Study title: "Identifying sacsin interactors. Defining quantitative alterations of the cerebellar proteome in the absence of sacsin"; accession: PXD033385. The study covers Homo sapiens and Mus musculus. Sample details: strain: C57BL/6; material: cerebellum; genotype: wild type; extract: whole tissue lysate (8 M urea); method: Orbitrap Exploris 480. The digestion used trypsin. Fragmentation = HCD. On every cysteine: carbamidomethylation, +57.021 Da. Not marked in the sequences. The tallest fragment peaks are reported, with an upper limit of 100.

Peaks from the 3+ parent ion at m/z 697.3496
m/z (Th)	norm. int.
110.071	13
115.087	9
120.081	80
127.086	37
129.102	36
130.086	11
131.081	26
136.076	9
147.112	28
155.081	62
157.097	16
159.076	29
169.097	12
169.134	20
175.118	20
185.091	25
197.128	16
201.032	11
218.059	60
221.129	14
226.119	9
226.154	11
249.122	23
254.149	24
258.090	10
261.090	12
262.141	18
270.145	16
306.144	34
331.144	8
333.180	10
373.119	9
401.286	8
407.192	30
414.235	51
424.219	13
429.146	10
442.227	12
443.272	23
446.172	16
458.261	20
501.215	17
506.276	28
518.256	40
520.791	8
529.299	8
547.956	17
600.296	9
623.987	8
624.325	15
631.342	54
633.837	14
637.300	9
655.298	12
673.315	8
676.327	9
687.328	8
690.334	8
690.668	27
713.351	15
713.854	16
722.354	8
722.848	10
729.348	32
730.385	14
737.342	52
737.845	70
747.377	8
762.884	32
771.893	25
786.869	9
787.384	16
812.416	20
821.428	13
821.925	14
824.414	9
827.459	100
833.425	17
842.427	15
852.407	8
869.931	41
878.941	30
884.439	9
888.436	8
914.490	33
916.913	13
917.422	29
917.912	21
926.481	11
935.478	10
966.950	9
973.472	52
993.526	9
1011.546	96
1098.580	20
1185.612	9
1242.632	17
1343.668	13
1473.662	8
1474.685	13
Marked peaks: {"147.112": "y(1)", "333.180": "y(3)", "518.256": "y(5)", "631.342": "y(6)", "827.459": "y(8)", "414.235": "y(8)²⁺", "914.490": "y(9)", "1011.546": "y(10)", "506.276": "y(10)²⁺", "1098.580": "y(11)", "1185.612": "y(12)", "1242.632": "y(13)", "1343.668": "y(14)", "842.427": "y(18)²⁺", "159.076": "b(2)", "306.144": "b(3)", "407.192": "b(4)", "676.327": "b(7)", "747.377": "b(8)", "129.102": "y(1)-H2O", "130.086": "y(1)-NH3", "993.526": "y(10)-H2O", "833.425": "y(18)-H2O²⁺", "884.439": "y(19)-NH3²⁺", "729.348": "b(8)-H2O", "131.081": "a(2)", "270.145": "int. TPA", "442.227": "int. PATAT", "120.081": "imm. F"}
Top candidate: SAFTPATATGSSPSPVLGQGEK [firm]
Mods: none | Precursor mass error: -2.8 ppm | Intensity explained: 40% | Bonds covered: 15 of 21 | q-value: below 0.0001 | Order not fixed by the main ion series: S1-A2, P5-T7, P15-V16, G18-Q19, G20-E21